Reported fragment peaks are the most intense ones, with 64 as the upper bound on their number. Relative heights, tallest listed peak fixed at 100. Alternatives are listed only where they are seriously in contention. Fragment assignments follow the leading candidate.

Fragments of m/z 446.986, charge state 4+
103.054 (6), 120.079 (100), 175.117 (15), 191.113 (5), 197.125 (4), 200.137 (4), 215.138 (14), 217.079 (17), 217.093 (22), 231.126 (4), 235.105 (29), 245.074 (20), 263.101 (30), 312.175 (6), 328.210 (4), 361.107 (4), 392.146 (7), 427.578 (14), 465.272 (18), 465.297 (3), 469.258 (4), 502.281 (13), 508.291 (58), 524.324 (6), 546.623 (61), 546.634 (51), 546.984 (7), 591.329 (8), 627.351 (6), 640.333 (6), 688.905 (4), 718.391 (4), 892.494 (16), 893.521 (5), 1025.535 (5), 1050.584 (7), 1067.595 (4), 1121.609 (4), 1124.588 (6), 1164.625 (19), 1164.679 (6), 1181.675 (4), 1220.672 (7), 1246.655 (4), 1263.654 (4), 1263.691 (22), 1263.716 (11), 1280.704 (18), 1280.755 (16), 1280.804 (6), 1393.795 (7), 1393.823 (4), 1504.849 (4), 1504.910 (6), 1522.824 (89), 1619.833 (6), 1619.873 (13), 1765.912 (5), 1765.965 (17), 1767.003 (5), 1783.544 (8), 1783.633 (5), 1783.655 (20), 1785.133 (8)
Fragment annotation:
ion	m/z
y1	175.12
y2	312.18
y8	1067.60
y9	1181.68
y9++	591.33
y10	1280.70
y10+++	427.58
y11	1393.80
y11+++	465.27
y12	1522.82
y12+++	508.29
y13+++	546.62
b2	263.10
b3	392.15
y7-NH3++	469.26
y8-NH3	1050.58
y9-NH3	1164.63
y10-NH3	1263.69
y11-NH3++	688.91
y12-H2O	1504.85
y13-H2O	1619.87
a2	235.11
DE-CO internal	217.08
DE internal	245.07
imm. F	120.08
Sequence: FDEIVNIARQMRHR
Confidence: 99%
Formula: C76H125N27O21S
Calculated monoisotopic mass: 1783.9264 Da
From protein: Large ribosomal subunit protein uL11 (RPL12, P30050)
Location: 106-119
Organism: Homo sapiens
Stretches of unproven order: I7-R12

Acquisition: The origin of the sample is Homo sapiens. Sample conditions: run type: fraction series; strain: IHW09060; material: HLA-homozygous B lymphoblastoid cells; medium: RPMI with 15% fetal bovine serum and sodium pyruvate; extract: HLA-DQ-bound peptides (SPVL3 antibody affinity eluate); fraction: RP-HPLC fraction 22. Was there a digestion step? No, the peptides were measured without protease treatment. Acquisition instrument: TripleTOF 5600.